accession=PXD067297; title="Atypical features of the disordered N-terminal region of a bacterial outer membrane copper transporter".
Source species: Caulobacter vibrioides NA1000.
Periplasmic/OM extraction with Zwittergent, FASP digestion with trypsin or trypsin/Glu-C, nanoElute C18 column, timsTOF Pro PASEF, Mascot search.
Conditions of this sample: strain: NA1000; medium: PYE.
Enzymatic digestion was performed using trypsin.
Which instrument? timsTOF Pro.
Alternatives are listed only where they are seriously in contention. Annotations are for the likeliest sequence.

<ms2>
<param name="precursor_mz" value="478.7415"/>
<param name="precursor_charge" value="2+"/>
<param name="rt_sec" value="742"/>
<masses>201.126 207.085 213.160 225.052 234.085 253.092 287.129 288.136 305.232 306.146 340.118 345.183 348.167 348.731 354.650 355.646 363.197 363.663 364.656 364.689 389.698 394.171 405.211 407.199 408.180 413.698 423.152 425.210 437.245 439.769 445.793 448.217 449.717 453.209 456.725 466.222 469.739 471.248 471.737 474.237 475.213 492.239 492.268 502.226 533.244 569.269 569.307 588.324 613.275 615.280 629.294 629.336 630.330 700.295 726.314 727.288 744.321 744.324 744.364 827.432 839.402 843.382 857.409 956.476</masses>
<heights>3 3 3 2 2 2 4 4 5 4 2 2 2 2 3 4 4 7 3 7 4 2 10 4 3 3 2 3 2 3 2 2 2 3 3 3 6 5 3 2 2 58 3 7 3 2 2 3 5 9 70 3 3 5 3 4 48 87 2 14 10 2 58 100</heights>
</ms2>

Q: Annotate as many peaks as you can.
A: y3 +TRE = 405.211, y4 +S = 492.239, y5 +H = 629.294, y6 +D = 744.324, y7 +L = 857.409, b2 +VL = 213.160, y4-H2O = 474.237, y4-NH3 = 475.213, y5-H2O 2+ = 306.146, y6-H2O = 726.314, y6-NH3 = 727.288, y6-H2O 2+ = 363.663, y7-H2O = 839.402, prec-H2O 2+ = 469.739, prec = 956.476, internal-DH = 253.092, internal-LDHS = 453.209

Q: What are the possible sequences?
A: {"VLDHSTRE": 0.99}